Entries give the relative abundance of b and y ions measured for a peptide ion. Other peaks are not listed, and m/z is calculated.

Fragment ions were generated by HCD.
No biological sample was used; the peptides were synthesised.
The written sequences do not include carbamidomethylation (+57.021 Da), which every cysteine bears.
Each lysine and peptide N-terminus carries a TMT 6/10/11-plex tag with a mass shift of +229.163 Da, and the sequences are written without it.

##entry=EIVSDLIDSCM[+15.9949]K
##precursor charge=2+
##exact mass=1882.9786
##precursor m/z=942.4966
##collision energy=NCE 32
  Peak m/z      Abund        Ion
   359.213         98         b1
   376.276         89         y1
   472.297         92         b2
   571.365         76         b3
   658.397         22         b4
   683.342          6         y3
   770.374         45         y4
   773.424        100         b5
   885.401         20         y5
   886.508         36         b6
   998.485          9         y6
   999.592         22         b7
  1111.569         16         y7
  1114.619         49         b8
  1201.651          5         b9
  1226.596          5         y8
  1313.628         14         y9
  1361.682          9        b10
  1412.696          8        y10
  1508.717          4        b11
  1525.780          7        y11

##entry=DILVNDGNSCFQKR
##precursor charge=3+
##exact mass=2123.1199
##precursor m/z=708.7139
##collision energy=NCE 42
  Peak m/z      Abund        Ion
   175.119         29         y1
   266.692          2       y2++
   330.721          2       y3++
   345.197        100         b1
   404.256          4       y4++
   458.281         65         b2
   484.271          2       y5++
   527.787          4       y6++
   532.377          2         y2
   571.365         75         b3
   584.808          1       y7++
   613.319         35       y8++
   660.435          2         y3
   670.434         31         b4
   670.833          2       y9++
   727.854          4      y10++
   777.388          4      y11++
   784.477          9         b5
   807.504          2         y4
   833.930          4      y12++
   890.472          3      y13++
   899.504         13         b6
   956.525          4         b7
  1225.631          7         y8
  1340.658          2         y9
  1454.701          4        y10
  1553.769          2        y11

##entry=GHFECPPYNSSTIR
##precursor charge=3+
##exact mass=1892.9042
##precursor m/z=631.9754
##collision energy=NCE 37
  Peak m/z      Abund        Ion
   175.119         42         y1
   212.629          9       b2++
   286.163         21       b3++
   287.192         10         b1
   288.203          4         y2
   350.684         48       b4++
   389.251          3         y3
   424.251        100         b2
   430.700         37       b5++
   469.241         15       y8++
   476.283          6         y4
   479.226          6       b6++
   517.767         51       y9++
   563.315         18         y5
   571.319         25         b3
   677.358         39         y6
   700.362         51         b4
   840.421         35         y7
   860.392         25         b5
   937.474         98         y8
  1034.526         55         y9
  1194.557          9        y10
  1323.600          2        y11

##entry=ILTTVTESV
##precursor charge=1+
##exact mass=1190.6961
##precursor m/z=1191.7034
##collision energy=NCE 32
  Peak m/z      Abund        Ion
   205.118          2         y2
   343.254         79         b1
   435.209          2         y4
   456.338         76         b2
   557.386         69         b3
   658.434        100         b4
   757.502         71         b5
   849.456          1         y8
   858.550         44         b6
   987.592         36         b7
  1074.624         20         b8

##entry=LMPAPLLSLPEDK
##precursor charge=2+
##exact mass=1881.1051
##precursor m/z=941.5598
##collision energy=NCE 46
  Peak m/z      Abund        Ion
   343.254        100         b1
   376.276         40         y1
   474.295         50         b2
   491.303         11         y2
   571.348          6         b3
   572.345          1       y8++
   620.345          3         y3
   642.385         14         b4
   717.398         28         y4
   830.482          3         y5
   852.521          3         b6
   917.514          2         y6
   965.606          1         b7

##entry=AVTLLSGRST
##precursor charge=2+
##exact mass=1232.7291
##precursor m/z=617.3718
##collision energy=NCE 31
  Peak m/z      Abund        Ion
   120.066          3         y1
   207.098         18         y2
   301.207         55         b1
   363.199          1         y3
   400.276         44         b2
   420.220          6         y4
   501.323         20         b3
   507.252         15         y5
   514.327        100       b8++
   557.843         42       b9++
   614.407         50         b4
   620.336         17         y6
   727.492         42         b5
   733.420         12         y7
   814.524         15         b6
   834.468         34         y8
   871.545          6         b7
   933.536         25         y9

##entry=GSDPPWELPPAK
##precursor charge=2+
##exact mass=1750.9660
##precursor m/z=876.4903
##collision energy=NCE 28
  Peak m/z      Abund        Ion
   287.192          2         b1
   374.224          3         b2
   376.276          6         y1
   447.313          2         y2
   489.251        100         b3
   544.366          8         y3
   586.303          3         b4
   632.369          5       y9++
   641.418         62         y4
   754.502          8         y5
   869.435          2         b6
   883.545          2         y6
   998.478          9         b7
  1069.624          2         y7
  1111.562          9         b8
  1166.677          3         y8
  1263.730         25         y9

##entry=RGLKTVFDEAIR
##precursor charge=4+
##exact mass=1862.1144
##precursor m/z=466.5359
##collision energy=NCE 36
  Peak m/z      Abund        Ion
   175.119         49         y1
   193.639          5       b1++
   222.150          3       b2++
   288.203          8         y2
   305.216          4      b4+++
   338.899         14      b5+++
   359.240         25         y3
   371.922         15      b6+++
   386.271          2         b1
   420.945          9      b7+++
   457.321          2       b4++
   459.287        100      b8+++
   488.283         52         y4
   502.301         48      b9+++
   507.845          8       b5++
   525.980         26     b10+++
   556.377          3         b3
   557.379         10       b6++
   563.675         12     b11+++
   603.310         42         y5
   688.427         21       b8++
   710.922          4      y10++
   739.432          4      y11++
   750.378         33         y6
   752.948         17       b9++
   788.467         11      b10++
   849.446          6         y7
   950.494          6         y8

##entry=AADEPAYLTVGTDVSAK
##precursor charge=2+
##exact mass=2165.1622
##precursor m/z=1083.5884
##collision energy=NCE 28
  Peak m/z      Abund        Ion
   301.207         17         b1
   372.244         10         b2
   376.276         22         y1
   447.313         15         y2
   487.271        100         b3
   534.345         19         y3
   616.314         91         b4
   633.413         54         y4
   784.404         13         b6
   906.509         47         y7
   947.467         25         b7
  1005.578         18         y8
  1060.551         27         b8
  1106.625         30         y9
  1161.599         11         b9
  1219.710         19        y10
  1260.667         16        b10
  1382.773         12        y11
  1533.763         19        b13
  1550.863         50        y13
  1679.905         21        y14

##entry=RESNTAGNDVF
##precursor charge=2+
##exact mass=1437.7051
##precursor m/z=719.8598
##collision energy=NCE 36
  Peak m/z      Abund        Ion
   166.086          3         y1
   265.155          1         y2
   409.222          2       b5++
   444.740          3       b6++
   473.251          3       b7++
   530.273          7       b8++
   587.786        100       b9++
   637.320          5      b10++
   716.389          2         b4
   817.437          1         b5
   888.474          2         b6
   945.495          3         b7
  1059.538          3         b8
  1174.565         14         b9

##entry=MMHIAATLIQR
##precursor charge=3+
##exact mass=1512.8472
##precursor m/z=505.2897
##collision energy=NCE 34
  Peak m/z      Abund        Ion
   175.119         17         y1
   303.178          5         y2
   315.159         62       b3++
   361.211         30         b1
   371.701         14       b4++
   407.219         14       b5++
   416.262         11         y3
   442.738          4       b6++
   492.251        100         b2
   493.262         18       b7++
   529.346         13         y4
   629.310         97         b3
   630.393         20         y5
   701.430         48         y6
   742.394          2         b4
   772.468         93         y7
   813.431          1         b5
   885.552         13         y8

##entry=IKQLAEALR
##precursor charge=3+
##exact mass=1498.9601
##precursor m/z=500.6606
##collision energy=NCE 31
  Peak m/z      Abund        Ion
   175.119         52         y1
   343.254         10         b1
   350.760         14       b2++
   359.240         21         y3
   414.789         21       b3++
   471.331         27       b4++
   488.283          5         y4
   506.850         19       b5++
   559.320         15         y5
   571.371         78       b6++
   579.364         31       y8++
   606.889        100       b7++
   663.431         47       b8++
   800.462          8         y7

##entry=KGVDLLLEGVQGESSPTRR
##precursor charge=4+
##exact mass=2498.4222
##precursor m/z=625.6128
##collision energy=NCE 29
  Peak m/z      Abund        Ion
   166.114          2       y2++
   175.119         26         y1
   265.164          7       y4++
   294.218          5       b1++
   308.680          4       y5++
   322.728          3       b2++
   352.196         37       y6++
   372.263         15       b3++
   416.717          3       y7++
   429.776        100       b4++
   445.228          6       y8++
   486.318         20       b5++
   509.257          8       y9++
   510.274          1     y14+++
   529.320          6         y4
   542.860         46       b6++
   558.791          3      y10++
   587.302         31      y11++
   599.402         33       b7++
   616.353          5         y5
   651.823         13      y12++
   663.924         37       b8++
   692.434         76       b9++
   703.385          7         y6
   708.365         18      y13++
   741.968         33      b10++
   764.908         12      y14++
   775.777         28     b18+++
   805.998          8      b11++
   821.450         67      y15++
   834.508          6      b12++
   878.963         14      y16++
   889.449          8         y8
   899.030         14      b13++
   942.546          2      b14++
   957.008          6      y18++
  1017.507          4         y9
  1383.861          2         b9